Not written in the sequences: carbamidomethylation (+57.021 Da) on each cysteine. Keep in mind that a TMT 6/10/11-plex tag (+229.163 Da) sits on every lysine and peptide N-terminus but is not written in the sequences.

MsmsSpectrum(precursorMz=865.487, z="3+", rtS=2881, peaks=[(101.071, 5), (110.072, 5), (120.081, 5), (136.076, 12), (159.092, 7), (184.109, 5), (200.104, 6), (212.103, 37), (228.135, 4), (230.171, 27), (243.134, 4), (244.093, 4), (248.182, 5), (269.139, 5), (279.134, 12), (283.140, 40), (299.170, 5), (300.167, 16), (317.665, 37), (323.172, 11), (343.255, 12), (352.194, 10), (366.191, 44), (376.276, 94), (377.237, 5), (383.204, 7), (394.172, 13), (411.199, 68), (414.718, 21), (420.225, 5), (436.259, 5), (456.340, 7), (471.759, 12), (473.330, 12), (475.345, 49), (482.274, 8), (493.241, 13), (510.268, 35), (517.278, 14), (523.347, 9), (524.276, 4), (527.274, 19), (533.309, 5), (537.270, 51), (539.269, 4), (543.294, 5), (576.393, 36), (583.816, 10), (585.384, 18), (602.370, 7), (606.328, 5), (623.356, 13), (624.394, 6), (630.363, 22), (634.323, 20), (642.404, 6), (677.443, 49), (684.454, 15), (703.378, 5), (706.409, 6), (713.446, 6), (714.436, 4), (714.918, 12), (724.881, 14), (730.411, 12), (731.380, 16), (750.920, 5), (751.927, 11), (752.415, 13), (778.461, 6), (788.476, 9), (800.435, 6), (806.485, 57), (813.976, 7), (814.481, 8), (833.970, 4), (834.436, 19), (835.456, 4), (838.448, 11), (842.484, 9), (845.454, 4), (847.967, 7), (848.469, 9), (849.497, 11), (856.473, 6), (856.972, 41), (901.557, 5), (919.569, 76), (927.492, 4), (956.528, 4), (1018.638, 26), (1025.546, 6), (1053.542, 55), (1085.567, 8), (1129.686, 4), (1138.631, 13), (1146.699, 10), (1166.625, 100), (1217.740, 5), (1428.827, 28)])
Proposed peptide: FCPPPPQIPNAQVIETTVK - 99%
Mods: only the fixed ones | Chemical formula: C113[13C]8H194N26[15N]2O32S | Intensity explained: 64% | Bonds covered: 15 of 18 | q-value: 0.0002 | Order taken from the database: P5-Q7, P9-N10
Annotated peaks: 101.071 -> imm(Q), 120.081 -> imm(F), 184.109 -> internal PN-CO, 200.104 -> internal AQ, 212.103 -> internal PN, 228.135 -> internal QV, 230.171 -> cleaved tag, 243.134 -> internal IE, 283.140 -> internal PNA, 299.170 -> internal AQV, 323.172 -> internal PPQ, 376.276 -> y1, 377.237 -> b1, 411.199 -> internal PNAQ, 420.225 -> internal PPPQ, 436.259 -> internal PPQI, 475.345 -> y2, 510.268 -> internal PNAQV, 517.278 -> internal PPPPQ, 533.309 -> internal PPPQI, 537.270 -> b2, 576.393 -> y3, 606.328 -> a3, 623.356 -> internal PNAQVI, 630.363 -> internal PPPPQI, 634.323 -> b3, 677.443 -> y4, 703.378 -> a4, 706.409 -> y11-NH3++, 714.918 -> y11++, 731.380 -> b4, 788.476 -> y5-H2O, 806.485 -> y5, 901.557 -> y6-H2O, 919.569 -> y6, 1018.638 -> y7, 1025.546 -> a7, 1053.542 -> b7, 1138.631 -> a8, 1146.699 -> y8, 1166.625 -> b8, 1217.740 -> y9, 1428.827 -> y11

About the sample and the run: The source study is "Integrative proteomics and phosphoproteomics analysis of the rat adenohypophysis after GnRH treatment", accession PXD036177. The origin of the sample is Rattus norvegicus. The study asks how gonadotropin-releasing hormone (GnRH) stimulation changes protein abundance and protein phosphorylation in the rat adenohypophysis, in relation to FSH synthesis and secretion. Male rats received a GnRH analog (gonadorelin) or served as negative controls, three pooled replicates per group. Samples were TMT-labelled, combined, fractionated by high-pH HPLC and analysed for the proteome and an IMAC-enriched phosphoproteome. Experimental condition: material: adenohypophysis; multiplexed conditions: negative control and GnRH (gonadorelin) treated. enzyme=trypsin. Acquisition details: instrument Q Exactive HF, fragmentation HCD.